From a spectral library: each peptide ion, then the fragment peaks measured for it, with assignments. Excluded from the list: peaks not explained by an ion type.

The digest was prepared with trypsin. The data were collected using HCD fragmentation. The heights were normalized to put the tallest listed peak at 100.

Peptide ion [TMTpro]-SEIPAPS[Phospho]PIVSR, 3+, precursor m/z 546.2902
141.101 10 int(PA-28)
169.096 9 int(PA)
175.118 6 y_1
262.149 7 y_2
265.057 14 int(PS[Phospho])
305.212 10 cleaved tag
361.217 11 y_3
369.217 13 y_7-98(2+)
392.244 8 b_1
418.205 52 y_7(2+)
474.300 8 y_4
493.291 9 a_2
521.286 79 b_2
571.353 46 y_5
606.375 16 a_3
634.369 100 b_3
640.374 11 y_6-98
731.421 10 b_4
737.426 63 y_7-98
774.463 11 a_5
802.458 39 b_5
835.402 7 y_7
905.514 15 y_9-98
How sure: almost certain